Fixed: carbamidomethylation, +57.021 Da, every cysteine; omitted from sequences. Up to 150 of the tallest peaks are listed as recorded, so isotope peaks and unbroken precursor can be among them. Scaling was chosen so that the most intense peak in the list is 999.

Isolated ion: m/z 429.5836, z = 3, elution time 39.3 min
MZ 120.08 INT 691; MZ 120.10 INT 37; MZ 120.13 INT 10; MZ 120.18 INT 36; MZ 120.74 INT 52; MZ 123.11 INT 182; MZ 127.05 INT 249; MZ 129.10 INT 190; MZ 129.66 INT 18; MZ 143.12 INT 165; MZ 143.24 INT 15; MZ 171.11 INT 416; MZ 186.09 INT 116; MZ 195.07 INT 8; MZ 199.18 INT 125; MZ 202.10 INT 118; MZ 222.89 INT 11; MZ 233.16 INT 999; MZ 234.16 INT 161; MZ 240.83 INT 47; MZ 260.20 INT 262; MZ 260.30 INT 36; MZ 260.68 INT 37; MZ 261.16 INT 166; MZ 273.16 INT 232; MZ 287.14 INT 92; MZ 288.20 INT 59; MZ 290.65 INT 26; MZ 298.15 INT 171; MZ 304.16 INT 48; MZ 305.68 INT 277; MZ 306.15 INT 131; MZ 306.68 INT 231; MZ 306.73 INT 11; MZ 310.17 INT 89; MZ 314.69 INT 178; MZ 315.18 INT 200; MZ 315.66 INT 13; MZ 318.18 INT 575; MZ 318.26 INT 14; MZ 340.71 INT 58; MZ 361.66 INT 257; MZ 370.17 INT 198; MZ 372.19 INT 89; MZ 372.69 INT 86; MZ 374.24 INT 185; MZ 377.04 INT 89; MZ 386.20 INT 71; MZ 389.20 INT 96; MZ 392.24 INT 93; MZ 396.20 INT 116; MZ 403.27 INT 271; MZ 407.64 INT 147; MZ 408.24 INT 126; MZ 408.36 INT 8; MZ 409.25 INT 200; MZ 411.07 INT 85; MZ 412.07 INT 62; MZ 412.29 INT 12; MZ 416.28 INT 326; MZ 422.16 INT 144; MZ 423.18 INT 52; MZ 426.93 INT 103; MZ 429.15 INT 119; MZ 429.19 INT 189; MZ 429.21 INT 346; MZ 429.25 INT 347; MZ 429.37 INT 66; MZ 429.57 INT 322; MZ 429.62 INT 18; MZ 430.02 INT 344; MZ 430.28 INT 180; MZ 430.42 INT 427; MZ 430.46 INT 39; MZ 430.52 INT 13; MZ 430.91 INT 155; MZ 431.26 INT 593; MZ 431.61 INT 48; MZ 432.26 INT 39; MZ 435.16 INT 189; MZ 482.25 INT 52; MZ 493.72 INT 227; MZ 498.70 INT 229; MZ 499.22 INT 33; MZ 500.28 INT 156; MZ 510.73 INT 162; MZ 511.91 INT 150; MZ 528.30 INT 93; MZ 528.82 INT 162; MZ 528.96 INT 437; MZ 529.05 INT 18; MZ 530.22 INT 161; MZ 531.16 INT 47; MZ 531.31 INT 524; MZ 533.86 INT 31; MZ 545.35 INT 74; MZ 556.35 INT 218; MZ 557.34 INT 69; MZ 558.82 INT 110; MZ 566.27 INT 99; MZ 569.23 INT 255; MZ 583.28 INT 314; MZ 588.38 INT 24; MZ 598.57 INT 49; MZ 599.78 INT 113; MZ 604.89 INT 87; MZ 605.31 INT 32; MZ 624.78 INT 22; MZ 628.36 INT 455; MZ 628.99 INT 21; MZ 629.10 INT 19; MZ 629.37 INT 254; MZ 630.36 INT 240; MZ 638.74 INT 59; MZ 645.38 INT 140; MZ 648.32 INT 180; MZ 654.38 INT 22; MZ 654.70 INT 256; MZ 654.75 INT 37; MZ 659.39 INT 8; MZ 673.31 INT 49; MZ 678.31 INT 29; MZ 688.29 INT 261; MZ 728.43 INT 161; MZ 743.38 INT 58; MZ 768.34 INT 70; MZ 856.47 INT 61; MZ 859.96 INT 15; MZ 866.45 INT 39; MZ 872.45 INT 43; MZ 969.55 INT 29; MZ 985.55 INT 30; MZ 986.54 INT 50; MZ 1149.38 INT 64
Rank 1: GLFIIDPN[Deamidated]GVIK (prob. 0.99)
Molecular formula: C61H99N13O17
Precursor mass error: +0.6 ppm
Intensity explained: 28%
Cleavages seen: 8 of 11
Stretches of unproven order: G1-L2, G9-V10, I11-K12
Annotation:
260.20	y2
416.28	y4
531.31	y5
628.36	y6
314.69	y6++
743.38	y7
372.19	y7++
856.47	y8
969.55	y9
558.82	y10++
171.11	b2
318.18	b3
431.26	b4
129.10	y1-H2O
143.12	a2
403.27	a4
374.24	LFI internal
482.25	PN[Deamidated]GVI internal
120.08	imm F
629.37	y6 isotope

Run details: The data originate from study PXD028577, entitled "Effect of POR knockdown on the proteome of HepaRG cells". The sample was prepared from Homo sapiens. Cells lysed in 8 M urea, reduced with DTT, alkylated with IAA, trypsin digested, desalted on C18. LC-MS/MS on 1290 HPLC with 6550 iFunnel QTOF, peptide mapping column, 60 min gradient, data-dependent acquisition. Sample details: strain: HepaRG; material: differentiated HepaRG cells; genotype: vector control. Protease for the digest: trypsin. Instrument of acquisition: 6550 iFunnel Q-TOF LC/MS.